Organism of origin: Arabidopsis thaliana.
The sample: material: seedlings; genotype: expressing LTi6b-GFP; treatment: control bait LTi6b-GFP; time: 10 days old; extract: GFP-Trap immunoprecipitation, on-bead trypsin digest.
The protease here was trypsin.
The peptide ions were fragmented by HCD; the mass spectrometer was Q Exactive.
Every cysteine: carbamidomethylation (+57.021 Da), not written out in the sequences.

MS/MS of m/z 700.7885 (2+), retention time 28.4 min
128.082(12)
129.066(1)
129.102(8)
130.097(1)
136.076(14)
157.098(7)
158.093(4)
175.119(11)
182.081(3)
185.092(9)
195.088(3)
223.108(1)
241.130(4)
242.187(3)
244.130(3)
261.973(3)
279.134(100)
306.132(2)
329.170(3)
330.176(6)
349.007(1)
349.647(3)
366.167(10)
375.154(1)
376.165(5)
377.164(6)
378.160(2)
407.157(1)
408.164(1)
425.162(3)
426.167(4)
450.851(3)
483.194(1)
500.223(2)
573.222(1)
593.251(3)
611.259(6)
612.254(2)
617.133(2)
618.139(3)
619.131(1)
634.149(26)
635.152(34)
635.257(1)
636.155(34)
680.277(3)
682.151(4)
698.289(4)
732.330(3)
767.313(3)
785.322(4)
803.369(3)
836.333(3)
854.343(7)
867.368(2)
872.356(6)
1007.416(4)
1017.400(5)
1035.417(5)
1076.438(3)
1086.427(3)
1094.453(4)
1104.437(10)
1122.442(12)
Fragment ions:
m/z 182.081: y1 +Y
m/z 279.134: y2 +P
m/z 366.167: y3 +S
m/z 195.088: b2 +HG
m/z 426.167: b5 +SGS
m/z 483.194: b6 +G
m/z 611.259: b7 +Q
m/z 306.132: b7++
m/z 698.289: b8 +S
m/z 349.647: b8++
m/z 785.322: b9 +S
m/z 872.356: b10 +S
m/z 1035.417: b11 +Y
m/z 1122.442: b12 +S
m/z 408.164: b5-H2O
m/z 593.251: b7-H2O
m/z 680.277: b8-H2O
m/z 767.313: b9-H2O
m/z 854.343: b10-H2O
m/z 1017.400: b11-H2O
m/z 1104.437: b12-H2O
m/z 1007.416: a11
m/z 1094.453: a12
m/z 157.098: int SP-CO
m/z 185.092: int SP
m/z 136.076: Y immonium
Sequence: HGSGSGQSSSYSPY
Estimated probability: 99%
Monoisotopic mass: 1399.5640 Da | Bond coverage: 10 of 13 | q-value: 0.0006 | From protein: Hornerin (HRNR, Q86YZ3) | Taxon: Homo sapiens | Observed mass: 1399.562 Da | Peptide ends: one end was not made by the enzyme | Residues whose order the peaks leave open: H1-G2, S3-S5